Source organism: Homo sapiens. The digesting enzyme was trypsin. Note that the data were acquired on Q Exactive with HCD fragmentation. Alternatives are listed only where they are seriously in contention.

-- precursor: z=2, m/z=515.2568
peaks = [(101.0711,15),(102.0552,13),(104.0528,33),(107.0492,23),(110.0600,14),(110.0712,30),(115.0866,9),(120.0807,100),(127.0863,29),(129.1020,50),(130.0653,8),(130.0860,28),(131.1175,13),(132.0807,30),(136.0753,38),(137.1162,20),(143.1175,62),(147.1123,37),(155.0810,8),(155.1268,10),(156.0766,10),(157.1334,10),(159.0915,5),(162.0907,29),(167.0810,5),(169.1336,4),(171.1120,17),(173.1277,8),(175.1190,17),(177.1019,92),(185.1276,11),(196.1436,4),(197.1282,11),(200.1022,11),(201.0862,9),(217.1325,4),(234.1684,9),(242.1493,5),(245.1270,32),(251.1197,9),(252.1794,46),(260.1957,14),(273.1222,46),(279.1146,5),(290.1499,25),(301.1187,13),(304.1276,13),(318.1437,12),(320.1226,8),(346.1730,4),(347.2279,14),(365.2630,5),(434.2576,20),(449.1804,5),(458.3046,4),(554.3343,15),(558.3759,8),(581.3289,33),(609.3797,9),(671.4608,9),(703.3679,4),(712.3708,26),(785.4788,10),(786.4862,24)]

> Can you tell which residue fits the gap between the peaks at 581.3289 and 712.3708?
The step is 131.0419; methionine (M) has residue mass 131.0405 and matches it.

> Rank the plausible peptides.
[Delta:H(2)C(2)]-QYMFSSLK
Match confidence: 90%

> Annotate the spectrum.
147.1123 y1, 260.1957 y2, 347.2279 y3, 434.2576 y4, 581.3289 y5, 712.3708 y6, 155.0810 b1, 318.1437 b2, 449.1804 b3, 129.1020 y1-18, 130.0860 y1-17, 301.1187 b2-17, 127.0863 a1, 290.1499 a2, 101.0711 immonium Q, 104.0528 immonium M, 120.0807 immonium F, 136.0753 immonium Y

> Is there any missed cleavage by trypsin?
None.

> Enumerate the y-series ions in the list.
y1, y2, y3, y4, y5 and y6.

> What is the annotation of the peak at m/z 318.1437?
m/z 318.1437 represents b2, namely the first 2 residues (QY), charge 1+.

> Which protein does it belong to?
X-ray repair cross-complementing protein 5 (XRCC5, P13010), residues 432 to 439.